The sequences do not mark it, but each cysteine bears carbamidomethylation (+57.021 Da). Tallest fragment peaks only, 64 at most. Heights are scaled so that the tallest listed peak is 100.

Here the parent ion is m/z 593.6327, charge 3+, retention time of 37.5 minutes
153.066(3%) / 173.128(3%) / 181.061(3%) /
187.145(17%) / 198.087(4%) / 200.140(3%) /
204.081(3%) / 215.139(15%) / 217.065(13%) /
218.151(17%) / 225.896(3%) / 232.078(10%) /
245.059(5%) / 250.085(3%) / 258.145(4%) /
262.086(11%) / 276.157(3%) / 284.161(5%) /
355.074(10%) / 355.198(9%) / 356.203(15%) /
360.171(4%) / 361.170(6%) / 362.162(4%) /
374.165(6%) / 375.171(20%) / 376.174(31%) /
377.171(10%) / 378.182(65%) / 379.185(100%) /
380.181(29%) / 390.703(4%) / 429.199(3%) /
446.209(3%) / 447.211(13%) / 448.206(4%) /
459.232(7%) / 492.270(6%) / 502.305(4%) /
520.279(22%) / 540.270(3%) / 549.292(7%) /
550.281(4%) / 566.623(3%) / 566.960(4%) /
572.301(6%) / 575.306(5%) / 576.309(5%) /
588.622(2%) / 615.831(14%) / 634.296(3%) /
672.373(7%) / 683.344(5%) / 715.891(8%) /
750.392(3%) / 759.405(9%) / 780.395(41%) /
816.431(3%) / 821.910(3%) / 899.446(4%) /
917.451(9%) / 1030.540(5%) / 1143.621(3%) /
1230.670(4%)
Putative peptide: M[Oxidation]NSSLSLLHPYPFEK
Estimated confidence: 99%
Chemical formula: C81H123N19O24S; Monoisotopic mass: 1777.8709 Da; Precursor mass error: +3.0 ppm; Bond coverage: 12 of 14; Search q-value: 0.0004; Stretches of unproven order: P12-F13, E14-K15
Fragment annotation: 198.087 (b2-CH4SO); 245.059 (b2-NH3); 258.145 (y2-H2O); 262.086 (b2); 276.157 (y2); 390.703 (y6 2+); 459.232 (y7 2+); 520.279 (y4); 540.270 (b10-NH3 2+); 572.301 (p-CH4SO 3+); 615.831 (y10 2+); 672.373 (y11 2+); 683.344 (y5); 715.891 (y12 2+); 750.392 (y13-H2O 2+); 759.405 (y13 2+); 780.395 (y6); 816.431 (y14 2+); 899.446 (y7-H2O); 917.451 (y7); 1030.540 (y8); 1143.621 (y9); 1230.670 (y10)

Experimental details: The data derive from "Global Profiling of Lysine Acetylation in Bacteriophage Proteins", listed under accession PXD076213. SDS lysis with sonication, acetone precipitation, solubilisation in urea, RapiGest or deoxycholate, reduction and alkylation, trypsin digestion, C18 desalting, PTMScan acetyl-lysine immunoaffinity enrichment, LC-MS/MS on a Q Exactive HF. The protease used was trypsin. The measurements used Q Exactive HF as the mass spectrometer and HCD for fragmentation.